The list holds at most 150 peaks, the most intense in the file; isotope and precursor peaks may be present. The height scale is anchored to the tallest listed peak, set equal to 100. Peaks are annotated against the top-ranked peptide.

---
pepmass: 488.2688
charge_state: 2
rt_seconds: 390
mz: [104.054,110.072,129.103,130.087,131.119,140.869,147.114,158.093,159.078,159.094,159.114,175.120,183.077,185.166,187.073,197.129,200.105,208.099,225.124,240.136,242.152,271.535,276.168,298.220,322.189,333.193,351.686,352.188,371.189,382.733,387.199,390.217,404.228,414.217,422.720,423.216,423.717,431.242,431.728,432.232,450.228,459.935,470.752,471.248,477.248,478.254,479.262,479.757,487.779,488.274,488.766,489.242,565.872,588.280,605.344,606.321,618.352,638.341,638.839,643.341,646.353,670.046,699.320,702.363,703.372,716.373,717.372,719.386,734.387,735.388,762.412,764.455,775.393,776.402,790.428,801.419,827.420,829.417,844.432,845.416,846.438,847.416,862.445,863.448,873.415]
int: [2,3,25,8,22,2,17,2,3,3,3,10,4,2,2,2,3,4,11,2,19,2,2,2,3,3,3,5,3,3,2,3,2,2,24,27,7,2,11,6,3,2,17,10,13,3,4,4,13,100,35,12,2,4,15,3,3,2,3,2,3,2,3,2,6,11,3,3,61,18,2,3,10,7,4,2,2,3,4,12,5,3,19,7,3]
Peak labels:
147.114: y1 +K
333.193: y2 +W
390.217: y3 +G
477.248: y4 +S
605.344: y5 +K
734.387: y6 +E
862.445: y7 +Q
431.728: y7^2
242.152: b2 +LQ
371.189: b3 +E
643.341: b6 +KSG
829.417: b7 +W
129.103: y1-H2O
130.087: y1-NH3
716.373: y6-H2O
844.432: y7-H2O
845.416: y7-NH3
422.720: y7-H2O^2
423.216: y7-NH3^2
225.124: b2-NH3
479.262: prec-H2O^2
479.757: prec-NH3^2
159.094: W immonium
423.717: y7-NH3^2 isotope
432.232: y7^2 isotope
478.254: y4 isotope
717.372: y6-H2O isotope
735.388: y6 isotope
863.448: y7 isotope
Call: LQEKSGWK
P(correct): 0.99
Close rivals: none close
Modifications: none | Formula: C44H70N12O13 | Matched intensity: 49% | Bond coverage: 7 of 7 | Protein: CO dehydrogenase/acetyl-CoA synthase delta subunit, TIM barrel (DEACI_1303, A0A8S0VXF1) | Residues: 415-422

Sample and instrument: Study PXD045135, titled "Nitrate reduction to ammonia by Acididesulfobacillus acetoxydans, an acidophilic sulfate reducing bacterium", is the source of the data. Taxon: Acididesulfobacillus acetoxydans. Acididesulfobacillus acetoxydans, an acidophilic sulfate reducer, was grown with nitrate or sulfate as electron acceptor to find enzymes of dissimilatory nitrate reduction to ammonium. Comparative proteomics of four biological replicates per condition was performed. The sample: strain: DSM 29876; material: cells; medium: anoxic basal medium with glycerol and yeast extract; time: mid-exponential phase; treatment: nitrate as electron acceptor (20 mM nitrate). The digesting enzyme was trypsin. Data were collected with HCD fragmentation on Orbitrap Exploris 480.